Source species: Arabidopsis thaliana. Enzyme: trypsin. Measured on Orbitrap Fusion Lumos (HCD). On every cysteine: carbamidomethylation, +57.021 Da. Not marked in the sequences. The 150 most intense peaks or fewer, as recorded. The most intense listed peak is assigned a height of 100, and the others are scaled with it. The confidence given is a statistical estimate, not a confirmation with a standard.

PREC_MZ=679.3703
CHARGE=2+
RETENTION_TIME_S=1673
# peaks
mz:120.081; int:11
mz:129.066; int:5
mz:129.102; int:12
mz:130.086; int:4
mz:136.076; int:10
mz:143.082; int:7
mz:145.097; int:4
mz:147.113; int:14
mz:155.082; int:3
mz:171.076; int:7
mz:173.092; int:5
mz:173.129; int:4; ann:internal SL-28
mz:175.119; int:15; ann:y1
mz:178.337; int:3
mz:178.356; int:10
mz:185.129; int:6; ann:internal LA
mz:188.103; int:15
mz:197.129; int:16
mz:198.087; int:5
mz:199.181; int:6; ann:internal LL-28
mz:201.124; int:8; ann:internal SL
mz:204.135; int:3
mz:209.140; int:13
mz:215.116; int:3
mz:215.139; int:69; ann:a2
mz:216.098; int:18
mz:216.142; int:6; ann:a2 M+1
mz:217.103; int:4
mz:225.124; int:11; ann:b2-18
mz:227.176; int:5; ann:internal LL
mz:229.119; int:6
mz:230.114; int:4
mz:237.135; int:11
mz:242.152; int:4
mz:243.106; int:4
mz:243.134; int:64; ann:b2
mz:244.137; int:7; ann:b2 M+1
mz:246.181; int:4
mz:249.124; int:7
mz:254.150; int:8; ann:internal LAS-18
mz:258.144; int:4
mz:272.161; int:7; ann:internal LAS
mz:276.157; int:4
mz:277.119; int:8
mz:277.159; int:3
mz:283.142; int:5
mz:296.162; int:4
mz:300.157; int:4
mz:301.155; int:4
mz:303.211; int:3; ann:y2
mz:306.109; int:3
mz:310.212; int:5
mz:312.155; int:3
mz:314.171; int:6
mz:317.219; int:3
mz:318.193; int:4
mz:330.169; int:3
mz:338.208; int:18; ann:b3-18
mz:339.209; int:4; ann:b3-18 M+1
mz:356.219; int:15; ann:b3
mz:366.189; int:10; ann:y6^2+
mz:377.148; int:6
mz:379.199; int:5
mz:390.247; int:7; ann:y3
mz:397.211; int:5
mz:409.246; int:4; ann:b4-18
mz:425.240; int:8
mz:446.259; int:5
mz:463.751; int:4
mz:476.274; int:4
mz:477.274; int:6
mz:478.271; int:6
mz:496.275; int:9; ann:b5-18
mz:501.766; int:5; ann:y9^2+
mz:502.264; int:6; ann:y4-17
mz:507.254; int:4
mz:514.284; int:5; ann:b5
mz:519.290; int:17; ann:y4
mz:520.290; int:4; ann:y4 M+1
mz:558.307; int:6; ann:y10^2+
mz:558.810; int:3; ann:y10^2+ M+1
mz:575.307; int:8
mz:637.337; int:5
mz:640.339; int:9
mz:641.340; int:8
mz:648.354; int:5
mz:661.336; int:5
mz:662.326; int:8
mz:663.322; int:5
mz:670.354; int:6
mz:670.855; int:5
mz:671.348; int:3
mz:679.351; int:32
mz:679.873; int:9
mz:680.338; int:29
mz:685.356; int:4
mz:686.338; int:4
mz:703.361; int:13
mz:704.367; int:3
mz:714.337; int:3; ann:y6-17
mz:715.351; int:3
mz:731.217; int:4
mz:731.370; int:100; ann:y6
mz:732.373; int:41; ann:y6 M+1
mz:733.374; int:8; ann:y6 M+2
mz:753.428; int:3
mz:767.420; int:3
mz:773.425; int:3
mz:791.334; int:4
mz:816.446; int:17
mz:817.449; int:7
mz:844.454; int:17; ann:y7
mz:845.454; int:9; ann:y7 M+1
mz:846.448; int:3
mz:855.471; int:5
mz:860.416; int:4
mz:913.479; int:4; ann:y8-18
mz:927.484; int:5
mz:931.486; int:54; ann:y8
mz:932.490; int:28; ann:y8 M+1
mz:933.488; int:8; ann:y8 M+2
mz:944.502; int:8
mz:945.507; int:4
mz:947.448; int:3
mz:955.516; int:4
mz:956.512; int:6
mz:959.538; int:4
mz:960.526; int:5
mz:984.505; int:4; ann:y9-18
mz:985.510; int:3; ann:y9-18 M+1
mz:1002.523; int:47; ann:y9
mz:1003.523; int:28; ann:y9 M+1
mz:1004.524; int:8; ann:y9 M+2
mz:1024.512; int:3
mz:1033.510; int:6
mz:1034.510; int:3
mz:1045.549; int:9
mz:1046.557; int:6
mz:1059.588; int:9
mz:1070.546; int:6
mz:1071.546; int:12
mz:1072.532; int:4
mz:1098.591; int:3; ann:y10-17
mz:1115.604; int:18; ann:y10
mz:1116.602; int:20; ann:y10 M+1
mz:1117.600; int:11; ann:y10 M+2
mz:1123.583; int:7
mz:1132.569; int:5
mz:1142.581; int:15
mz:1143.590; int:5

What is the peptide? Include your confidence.
ELLASLPDESKR, firm, 99%

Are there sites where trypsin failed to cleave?
1 skipped, after K11.

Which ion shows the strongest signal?
m/z: 731.370 | Ion: y6 | Description: the last 6 residues (PDESKR), charge 1+

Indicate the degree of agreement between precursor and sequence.
With a calculated m/z of 679.3697, the error comes to +0.8 ppm.

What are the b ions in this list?
b2, b3 and b5.